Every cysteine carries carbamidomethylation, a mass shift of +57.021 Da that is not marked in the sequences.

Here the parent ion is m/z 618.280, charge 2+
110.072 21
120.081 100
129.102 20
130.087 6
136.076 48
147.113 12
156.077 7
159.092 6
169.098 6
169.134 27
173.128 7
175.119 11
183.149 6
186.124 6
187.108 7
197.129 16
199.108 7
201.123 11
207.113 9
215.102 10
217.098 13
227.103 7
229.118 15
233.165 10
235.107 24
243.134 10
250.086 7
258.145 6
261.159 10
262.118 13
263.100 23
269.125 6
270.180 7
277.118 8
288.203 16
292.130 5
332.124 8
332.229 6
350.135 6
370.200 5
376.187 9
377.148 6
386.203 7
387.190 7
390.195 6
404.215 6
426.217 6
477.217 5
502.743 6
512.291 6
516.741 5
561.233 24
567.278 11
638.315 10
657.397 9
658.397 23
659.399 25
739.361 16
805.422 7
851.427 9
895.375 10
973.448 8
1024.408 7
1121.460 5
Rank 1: FDSFTAYQEK
Probability correct: 99%
Bond coverage: 7 of 9
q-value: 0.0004
From protein: Eukaryotic translation initiation factor 5B (FUN12, P39730)
Location: 840-849
Taxon: Saccharomyces cerevisiae
Neutral mass: 1234.545 Da
Cleavage: one end was not made by the enzyme
Order taken from the database: F1-D2, Q8-E9
Matched peaks: 120.081 [immonium F], 129.102 [y1-H2O], 130.087 [y1-NH3], 136.076 [immonium Y], 147.113 [y1], 235.107 [a2], 258.145 [y2-H2O], 263.100 [b2], 332.124 [b3-H2O], 350.135 [b3], 386.203 [y3-H2O], 387.190 [y3-NH3], 404.215 [y3], 567.278 [y4], 638.315 [y5], 739.361 [y6]

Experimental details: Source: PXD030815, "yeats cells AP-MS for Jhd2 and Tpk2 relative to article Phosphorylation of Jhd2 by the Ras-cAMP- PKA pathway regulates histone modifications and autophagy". The sample originates from Saccharomyces cerevisiae. The sample: material: affinity-purified protein complexes from cell lysate; medium: YPD rich medium; time: grown to OD600 1.0; extract: anti-FLAG or IgG bead affinity purification, on-bead trypsin digest. Protease for the digest: trypsin. MS2 spectra: HCD, acquired on Q Exactive HF.